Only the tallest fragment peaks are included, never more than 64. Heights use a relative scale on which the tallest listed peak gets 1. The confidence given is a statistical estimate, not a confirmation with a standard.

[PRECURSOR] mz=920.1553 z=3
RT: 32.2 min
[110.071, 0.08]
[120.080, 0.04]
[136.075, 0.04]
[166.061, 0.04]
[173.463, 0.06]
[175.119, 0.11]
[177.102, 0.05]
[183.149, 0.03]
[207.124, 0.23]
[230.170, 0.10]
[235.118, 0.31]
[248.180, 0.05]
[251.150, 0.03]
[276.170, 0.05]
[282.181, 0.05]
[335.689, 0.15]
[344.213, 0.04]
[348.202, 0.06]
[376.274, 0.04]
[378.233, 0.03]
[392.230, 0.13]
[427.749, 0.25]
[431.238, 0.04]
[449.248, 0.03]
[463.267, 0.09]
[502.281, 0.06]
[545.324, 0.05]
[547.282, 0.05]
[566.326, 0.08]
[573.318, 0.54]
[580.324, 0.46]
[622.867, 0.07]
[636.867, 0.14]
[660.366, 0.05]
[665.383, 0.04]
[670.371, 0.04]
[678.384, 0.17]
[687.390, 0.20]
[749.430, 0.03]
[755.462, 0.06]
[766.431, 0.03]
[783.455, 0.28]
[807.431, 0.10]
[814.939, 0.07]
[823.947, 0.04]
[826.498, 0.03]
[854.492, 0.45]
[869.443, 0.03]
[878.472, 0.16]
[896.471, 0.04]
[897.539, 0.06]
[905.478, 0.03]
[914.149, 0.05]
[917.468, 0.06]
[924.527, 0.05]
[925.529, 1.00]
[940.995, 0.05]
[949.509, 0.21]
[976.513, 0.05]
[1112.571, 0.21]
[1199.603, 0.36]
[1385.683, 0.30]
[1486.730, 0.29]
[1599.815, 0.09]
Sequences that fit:
- [+229.1629]-NTGAPIAAPHLTWSYAAFITAAER - firm
Modified residues: a TMT 6/10/11-plex tag on the N-terminus
Molecular formula: C124[13C]4H193N32[15N]O35
Calculated monoisotopic mass: 2757.4441 Da
Matched intensity: 84%
Bond coverage: 18 of 23
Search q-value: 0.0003
Source protein: Glucoamylase (CTHT_0002240, G0RZA2)
Position in protein: 476-499
Protein's organism: Chaetomium thermophilum
Measured neutral mass: 2757.444 Da
Order taken from the database: T2-G3, P9-H10, T20-E23
Fragment ions:
110.071  Imm-H
120.080  Imm-F
136.075  Imm-Y
175.119  y(1)
207.124  internal PH-CO
230.170  cleaved tag
235.118  internal PH
251.150  internal HL
282.181  internal API
344.213  b(1)
348.202  internal PHL
449.248  internal PHLT
502.281  b(3)
545.324  a(4)
547.282  y(5)
573.318  b(4)
580.324  b(10)^2+
636.867  b(11)^2+
660.366  y(6)
670.371  b(5)
678.384  b(12)-H2O^2+
687.390  b(12)^2+
755.462  a(6)
766.431  b(6)-NH3
783.455  b(6)
807.431  y(7)
814.939  b(14)-H2O^2+
823.947  b(14)^2+
826.498  a(7)
854.492  b(7)
878.472  y(8)
896.471  b(15)-H2O^2+
897.539  a(8)
905.478  b(15)^2+
914.149  precursor-H2O^3+
917.468  y(16)^2+
925.529  b(8)
940.995  b(16)^2+
949.509  y(9)
976.513  b(17)^2+
1112.571  y(10)
1199.603  y(11)
1385.683  y(12)
1486.730  y(13)
1599.815  y(14)

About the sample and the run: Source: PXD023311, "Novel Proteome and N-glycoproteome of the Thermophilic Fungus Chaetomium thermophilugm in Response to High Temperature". Sampled organism(s): Thermochaetoides thermophila. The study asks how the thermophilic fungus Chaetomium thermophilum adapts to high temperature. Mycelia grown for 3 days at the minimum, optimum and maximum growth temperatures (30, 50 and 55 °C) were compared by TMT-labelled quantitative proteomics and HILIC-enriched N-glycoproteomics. The sample: strain: CGMCC 3.17990; material: mycelium; medium: CCM medium; time: 3 days growth; temperature: 30, 50 and 55 °C mixed in one TMT set; fraction: 18. The enzyme used for digestion was trypsin. Note that the data were acquired on Q Exactive Plus with HCD fragmentation.